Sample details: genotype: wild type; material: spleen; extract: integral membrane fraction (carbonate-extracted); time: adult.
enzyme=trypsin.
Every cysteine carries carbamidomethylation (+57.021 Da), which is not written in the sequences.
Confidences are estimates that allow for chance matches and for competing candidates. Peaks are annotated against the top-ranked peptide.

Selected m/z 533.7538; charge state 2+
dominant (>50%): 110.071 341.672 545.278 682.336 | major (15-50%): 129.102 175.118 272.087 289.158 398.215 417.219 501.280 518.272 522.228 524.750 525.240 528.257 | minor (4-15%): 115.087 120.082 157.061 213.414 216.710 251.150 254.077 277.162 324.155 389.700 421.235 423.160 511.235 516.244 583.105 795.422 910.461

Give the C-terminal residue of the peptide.
That is arginine (R).

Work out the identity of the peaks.
y1 +R at 175.118 | y2 +N at 289.158 | y3 +Q at 417.219 | y4 +Q at 545.278 | y5 +H at 682.336 | y5^2+ at 341.672 | y6 +L at 795.422 | y6^2+ at 398.215 | b1 +[+27.9949]-Q at 157.061 | b2 +D at 272.087 | b4 +LH at 522.228 | y6-NH3^2+ at 389.700 | b2-H2O at 254.077 | parent-H2O^2+ at 524.750 | parent-NH3^2+ at 525.240 | internal LH at 251.150 | imm. H at 110.071

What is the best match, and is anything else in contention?
[+27.9949]-QDLHQQNR
Assignment confidence: probable

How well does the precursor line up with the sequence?
Calculated m/z 533.7549 implies an error of -2.0 ppm.

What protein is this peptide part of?
Epithelial membrane protein 2 (Emp2, O88662), residues 126 to 133; number of other genes with the same peptide: 1.

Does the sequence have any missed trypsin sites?
None were missed.

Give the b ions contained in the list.
b1, b2 and b4.